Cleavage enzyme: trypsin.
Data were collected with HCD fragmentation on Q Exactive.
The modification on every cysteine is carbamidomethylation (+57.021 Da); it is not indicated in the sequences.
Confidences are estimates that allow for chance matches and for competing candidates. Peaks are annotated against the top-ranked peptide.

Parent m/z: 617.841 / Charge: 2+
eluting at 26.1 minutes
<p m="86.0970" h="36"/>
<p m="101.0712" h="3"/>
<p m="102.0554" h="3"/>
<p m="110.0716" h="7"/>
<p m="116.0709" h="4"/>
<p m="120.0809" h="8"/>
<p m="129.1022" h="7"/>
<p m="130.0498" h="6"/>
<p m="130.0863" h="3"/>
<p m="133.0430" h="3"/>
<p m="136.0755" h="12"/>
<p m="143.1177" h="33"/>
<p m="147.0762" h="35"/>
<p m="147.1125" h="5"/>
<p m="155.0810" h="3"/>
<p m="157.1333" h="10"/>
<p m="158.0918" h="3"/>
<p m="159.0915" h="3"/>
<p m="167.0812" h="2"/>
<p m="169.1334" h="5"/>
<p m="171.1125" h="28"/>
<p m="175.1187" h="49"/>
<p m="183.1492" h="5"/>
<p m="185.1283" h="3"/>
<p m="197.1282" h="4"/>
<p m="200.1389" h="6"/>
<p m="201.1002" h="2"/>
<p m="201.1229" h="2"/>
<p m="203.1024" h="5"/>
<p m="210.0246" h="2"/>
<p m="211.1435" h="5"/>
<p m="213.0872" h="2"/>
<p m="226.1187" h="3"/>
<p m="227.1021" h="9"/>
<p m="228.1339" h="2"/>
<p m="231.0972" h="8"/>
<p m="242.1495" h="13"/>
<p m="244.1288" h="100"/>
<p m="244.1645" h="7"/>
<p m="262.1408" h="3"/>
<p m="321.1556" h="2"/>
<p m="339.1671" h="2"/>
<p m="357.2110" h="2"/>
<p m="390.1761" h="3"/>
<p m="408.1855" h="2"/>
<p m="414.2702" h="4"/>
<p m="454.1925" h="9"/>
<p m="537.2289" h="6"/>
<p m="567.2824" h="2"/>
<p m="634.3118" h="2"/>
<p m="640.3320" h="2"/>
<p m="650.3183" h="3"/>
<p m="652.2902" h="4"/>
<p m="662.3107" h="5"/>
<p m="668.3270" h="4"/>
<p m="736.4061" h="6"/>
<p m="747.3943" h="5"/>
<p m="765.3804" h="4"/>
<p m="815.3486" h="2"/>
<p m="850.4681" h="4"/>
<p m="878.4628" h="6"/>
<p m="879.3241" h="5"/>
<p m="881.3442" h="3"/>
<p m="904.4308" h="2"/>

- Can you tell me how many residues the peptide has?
  Residues: 12.

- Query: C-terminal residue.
  Q, glutamine.

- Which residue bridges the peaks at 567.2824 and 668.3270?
  The distance between the peaks is 101.0446, which fits the residue mass of threonine (T), 101.0477.

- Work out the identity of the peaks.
  y1 (147.0762), y2 (244.1288), y3 (357.2110), b2 (211.1435), b6 (567.2824), b7 (668.3270), b8 (765.3804), b9 (878.4628), y1-NH3 (130.0498), y2-H2O (226.1187), y2-NH3 (227.1021), b7-H2O (650.3183), a2 (183.1492), a7 (640.3320), a9 (850.4681), internal PG (155.0810), internal PGPS (339.1671), internal PGPSD (454.1925), Imm-L/I (86.0970), Imm-Q (101.0712)

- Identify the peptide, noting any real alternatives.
  LPGPSDTPILPQ
Probability correct: 0.99